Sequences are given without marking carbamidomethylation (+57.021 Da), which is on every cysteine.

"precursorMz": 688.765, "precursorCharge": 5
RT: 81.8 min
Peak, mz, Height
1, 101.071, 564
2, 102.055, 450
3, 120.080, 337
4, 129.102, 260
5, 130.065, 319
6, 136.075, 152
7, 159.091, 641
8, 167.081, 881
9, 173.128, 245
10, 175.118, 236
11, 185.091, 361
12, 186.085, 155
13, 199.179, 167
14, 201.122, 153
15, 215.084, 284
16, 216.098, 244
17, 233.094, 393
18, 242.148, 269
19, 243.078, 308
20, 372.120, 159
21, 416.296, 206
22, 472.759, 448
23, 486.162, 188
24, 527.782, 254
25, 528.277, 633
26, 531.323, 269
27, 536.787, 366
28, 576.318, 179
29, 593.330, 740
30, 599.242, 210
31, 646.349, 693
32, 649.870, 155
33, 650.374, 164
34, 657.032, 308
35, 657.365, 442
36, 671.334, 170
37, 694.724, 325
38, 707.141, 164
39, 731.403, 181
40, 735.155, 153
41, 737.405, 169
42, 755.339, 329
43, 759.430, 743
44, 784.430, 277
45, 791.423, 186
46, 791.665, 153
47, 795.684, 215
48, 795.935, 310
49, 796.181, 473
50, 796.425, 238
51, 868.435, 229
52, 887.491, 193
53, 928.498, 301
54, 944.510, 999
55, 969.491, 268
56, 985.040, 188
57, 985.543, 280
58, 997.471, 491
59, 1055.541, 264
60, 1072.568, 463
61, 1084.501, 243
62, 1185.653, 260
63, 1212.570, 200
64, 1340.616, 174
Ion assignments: y1 +R = 175.118; y3 +IK = 416.296; y4 +D = 531.323; y5 +D = 646.349; y6 +L = 759.430; y7 +Q = 887.491; y8 +G = 944.510; y8^2+ = 472.759; y9 +Q = 1072.568; y9^2+ = 536.787; y10 +L = 1185.653; y10^2+ = 593.330; y11^2+ +L = 649.870; y14^3+ +KNW = 576.318; y15^2+ +E = 928.498; y16^2+ +I = 985.040; y16^3+ = 657.032; y17^3+ +L = 694.724; y18^3+ +Q = 737.405; y9-NH3 = 1055.541; y9-H2O^2+ = 527.782; y9-NH3^2+ = 528.277; y13-NH3^2+ = 791.423; b2-H2O = 243.078; b3-H2O = 372.120; b4-H2O = 486.162; b5-H2O = 599.242; b6-H2O = 755.339; b7-H2O = 868.435; b8-H2O = 997.471; b9-H2O = 1084.501; b10-H2O = 1212.570; b11-H2O = 1340.616; b16-H2O^2+ = 969.491; a1 = 102.055; a2 = 233.094; int QG = 186.085; int SQ = 216.098; int QL = 242.148; imm Q = 101.071; imm W = 159.091; y11^2+ 13C = 650.374; y16^3+ 13C = 657.365; y16^2+ 13C = 985.543
Interpretation: EMENLRLESQQLIEKNWLLQGQLDDIKR, 99%
PTMs: none
Calculated mass: 3438.7929 Da
Matched intensity: 73%
Taxon: Homo sapiens
Observed mass: 3438.789 Da

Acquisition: The sample was prepared from Homo sapiens. The sample: extract: whole proteome; method: triplex SILAC (light/medium/heavy), basic reversed-phase fractionation, Q Exactive; silac mix: light lenalidomide 1 uM, medium lenalidomide 10 uM, heavy DMSO; fraction: 18. Proteins were cut into peptides with trypsin. The fragmentation method was HCD.